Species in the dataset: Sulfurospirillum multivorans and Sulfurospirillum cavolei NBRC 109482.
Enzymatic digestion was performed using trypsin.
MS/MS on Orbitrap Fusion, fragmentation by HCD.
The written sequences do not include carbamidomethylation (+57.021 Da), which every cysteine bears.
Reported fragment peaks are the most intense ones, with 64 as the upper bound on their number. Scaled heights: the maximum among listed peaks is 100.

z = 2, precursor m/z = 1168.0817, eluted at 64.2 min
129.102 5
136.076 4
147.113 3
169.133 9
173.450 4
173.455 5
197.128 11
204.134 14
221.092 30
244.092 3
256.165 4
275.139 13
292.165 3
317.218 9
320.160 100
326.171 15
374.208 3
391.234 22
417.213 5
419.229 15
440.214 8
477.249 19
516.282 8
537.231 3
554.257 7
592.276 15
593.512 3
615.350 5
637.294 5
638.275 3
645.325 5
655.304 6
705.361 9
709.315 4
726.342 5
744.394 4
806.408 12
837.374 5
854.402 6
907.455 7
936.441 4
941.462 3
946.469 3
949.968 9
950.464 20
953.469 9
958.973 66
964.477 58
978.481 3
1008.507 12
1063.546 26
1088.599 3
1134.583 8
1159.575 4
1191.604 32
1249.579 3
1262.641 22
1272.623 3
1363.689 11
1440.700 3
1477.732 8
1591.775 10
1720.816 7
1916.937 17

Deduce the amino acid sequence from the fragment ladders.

The neutral mass of the precursor (m/z 1168.0817, 2+) is 2334.149 Da.

y ions: C-terminus first, starting mass water plus a proton (19.018):
y1 147.113: +128.095 = K
y2 204.134: +57.021 = G
y3 317.218: +113.084 = L/I
y4 477.249: +160.031 = C(+57.02)
y5 592.276: +115.027 = D
y6 705.361: +113.085 = L/I
y7 806.408: +101.047 = T
y8 907.455: +101.047 = T
y9 964.477: +57.022 = G
y10 1063.546: +99.069 = V
y11 1134.583: +71.037 = A
y12 1191.604: +57.021 = G
y13 1262.641: +71.037 = A
y14 1363.689: +101.048 = T
y15 1477.732: +114.043 = N
y16 1591.775: +114.043 = N
y17 1720.816: +129.041 = E
y19 1916.937: +196.121 = a gap that may be P + V (this step gives no order)
Delta mass, final y ion to intact peptide (MH+): 418.22 = a gap (residues unknown)

b ions: N-terminus first, starting mass one proton (1.007):
b2 221.092: +220.085 = a gap that may be G + Y (this step gives no order)
b3 320.160: +99.068 = V
b4 419.229: +99.069 = V
b5 516.282: +97.053 = P
b6 615.350: +99.068 = V
b7 744.394: +129.044 = E
b 1272.623: +528.229 = a gap (residues unknown)

These steps get as far as [220.085]VVPVENNTAGAVGTTLDCLGK, leaving the gaps open. Each L may be isoleucine.

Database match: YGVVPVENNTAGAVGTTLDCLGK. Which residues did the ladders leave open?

220.085 Da is YG, whose residues add up to 220.085.
Peptide mass: 2334.153 Da (calculated).

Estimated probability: 0.99
Fragment ions:
129.102  y1-H2O
136.076  immonium Y
147.113  y1
169.133  int VP-CO
197.128  int VP
204.134  y2
221.092  b2
244.092  int EN
256.165  int GVV
292.165  a3
317.218  y3
320.160  b3
326.171  int PVE
391.234  a4
419.229  b4
440.214  int PVEN
477.249  y4
516.282  b5
554.257  int PVENN
592.276  y5
615.350  b6
655.304  int PVENNT
705.361  y6
744.394  b7
806.408  y7
907.455  y8
946.469  y9-H2O
949.968  y19-H2O++
950.464  y19-NH3++
958.973  y19++
964.477  y9
1008.507  y20++
1063.546  y10
1134.583  y11
1159.575  precursor-NH3++
1191.604  y12
1262.641  y13
1272.623  b13
1363.689  y14
1477.732  y15
1591.775  y16
1720.816  y17
1916.937  y19